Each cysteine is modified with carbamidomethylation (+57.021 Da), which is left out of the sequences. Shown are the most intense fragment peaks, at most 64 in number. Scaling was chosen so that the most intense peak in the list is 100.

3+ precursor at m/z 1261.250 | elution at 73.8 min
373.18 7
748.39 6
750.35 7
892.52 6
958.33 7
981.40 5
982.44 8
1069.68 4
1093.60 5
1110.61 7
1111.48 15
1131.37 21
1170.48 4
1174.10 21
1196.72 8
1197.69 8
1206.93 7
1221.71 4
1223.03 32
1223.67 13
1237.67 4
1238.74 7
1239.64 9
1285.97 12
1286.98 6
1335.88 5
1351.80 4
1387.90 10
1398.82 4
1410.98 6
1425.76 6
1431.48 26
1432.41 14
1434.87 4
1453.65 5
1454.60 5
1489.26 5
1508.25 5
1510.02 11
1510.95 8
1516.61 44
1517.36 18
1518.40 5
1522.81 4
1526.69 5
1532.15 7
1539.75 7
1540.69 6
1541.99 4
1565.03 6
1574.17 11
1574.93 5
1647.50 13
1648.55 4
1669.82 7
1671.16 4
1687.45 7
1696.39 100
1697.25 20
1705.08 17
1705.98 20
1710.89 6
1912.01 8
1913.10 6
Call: DFKPFDGISGFPN[+0.9840]VETDRFANSLDEYAPYDPEK
P(correct): 50%
Close rivals: DFKPFDGISGFPNVETDRFAN[+0.9840]SLDEYAPYDPEK 35%
Taxon: Trypanosoma brucei
Neutral mass: 3780.728 Da
Identified fragments (best match):
373.18 7 n/a
748.39 6 y6
750.35 7 b6
892.52 6 n/a
958.33 7 n/a
981.40 5 n/a
982.44 8 y8
1069.68 4 n/a
1093.60 5 n/a
1110.61 7 n/a
1111.48 15 y9
1131.37 21 y30^3 or b30-H2O^3
1170.48 4 n/a
1174.10 21 y31^3
1196.72 8 n/a
1197.69 8 n/a
1206.93 7 n/a
1221.71 4 n/a
1223.03 32 y32^3
1223.67 13 n/a
1237.67 4 y21^2
1238.74 7 n/a
1239.64 9 n/a
1285.97 12 y22^2
1286.98 6 n/a
1335.88 5 n/a
1351.80 4 n/a
1387.90 10 y24^2
1398.82 4 n/a
1410.98 6 n/a
1425.76 6 n/a
1431.48 26 y25^2
1432.41 14 n/a
1434.87 4 n/a
1453.65 5 n/a
1454.60 5 n/a
1489.26 5 n/a
1508.25 5 n/a
1510.02 11 n/a
1510.95 8 n/a
1516.61 44 y27^2
1517.36 18 n/a
1518.40 5 n/a
1522.81 4 b14
1526.69 5 n/a
1532.15 7 n/a
1539.75 7 n/a
1540.69 6 n/a
1541.99 4 n/a
1565.03 6 n/a
1574.17 11 y28^2
1574.93 5 n/a
1647.50 13 y29^2 or b29^2
1648.55 4 n/a
1669.82 7 n/a
1671.16 4 n/a
1687.45 7 n/a
1696.39 100 y30^2
1697.25 20 n/a
1705.08 17 b30^2
1705.98 20 n/a
1710.89 6 n/a
1912.01 8 n/a
1913.10 6 n/a

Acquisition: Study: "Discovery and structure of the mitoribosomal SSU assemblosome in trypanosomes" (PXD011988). Taxon: Trypanosoma brucei brucei TREU927. Sample details: strain: TREU927; material: affinity-purified mitoribosomal small subunit assembly intermediate. Digestion protease: trypsin. Mass spectrometer: LTQ Orbitrap Elite. The fragment scans are low resolution (about ±0.5 m/z).